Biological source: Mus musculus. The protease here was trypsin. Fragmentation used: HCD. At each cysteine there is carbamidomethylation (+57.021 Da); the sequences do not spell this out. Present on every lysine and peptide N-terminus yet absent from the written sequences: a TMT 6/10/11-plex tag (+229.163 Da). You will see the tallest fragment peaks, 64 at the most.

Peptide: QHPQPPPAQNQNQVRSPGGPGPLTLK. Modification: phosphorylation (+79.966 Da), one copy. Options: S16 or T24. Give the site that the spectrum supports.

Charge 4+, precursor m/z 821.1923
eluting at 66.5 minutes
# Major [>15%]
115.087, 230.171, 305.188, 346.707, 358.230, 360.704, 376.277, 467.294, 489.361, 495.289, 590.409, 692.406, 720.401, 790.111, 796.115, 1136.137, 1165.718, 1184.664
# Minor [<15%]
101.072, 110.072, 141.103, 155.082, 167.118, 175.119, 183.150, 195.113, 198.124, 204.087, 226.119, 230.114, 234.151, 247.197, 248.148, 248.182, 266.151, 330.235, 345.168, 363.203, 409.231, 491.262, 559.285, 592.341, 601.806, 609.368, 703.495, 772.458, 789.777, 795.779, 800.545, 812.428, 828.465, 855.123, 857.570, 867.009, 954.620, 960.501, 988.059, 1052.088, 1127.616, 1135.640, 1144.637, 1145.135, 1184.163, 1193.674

The modification resides on S16; written in full, QHPQPPPAQNQNQVRS[Phospho]PGGPGPLTLK. Placement on S16 fits y3 at 590.409, y5 at 800.545 and y10 at 1165.718; placement on T24 does not.

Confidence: high
Labelled peaks: 101.07 -> Imm-Q; 110.07 -> Imm-H; 155.08 -> int PG; 167.12 -> int PP-28; 195.11 -> int PP; 198.12 -> int PQ-28; 226.12 -> int PQ; 230.17 -> whole tag; 248.15 -> b2(2+); 266.15 -> int PPA; 330.24 -> a1; 358.23 -> b1; 360.70 -> b4(2+); 363.20 -> int PPPA; 376.28 -> y1; 409.23 -> b5(2+); 467.29 -> a2; 489.36 -> y2; 491.26 -> int PPPAQ; 495.29 -> b2; 590.41 -> y3; 592.34 -> b3; 692.41 -> a4; 703.50 -> y4; 720.40 -> b4; 800.55 -> y5; 857.57 -> y6; 954.62 -> y7; 1135.64 -> y20-98(2+); 1136.14 -> y20-98(2+) 13C; 1165.72 -> y10; 1184.16 -> y21-98(2+); 1184.66 -> y21-98(2+) 13C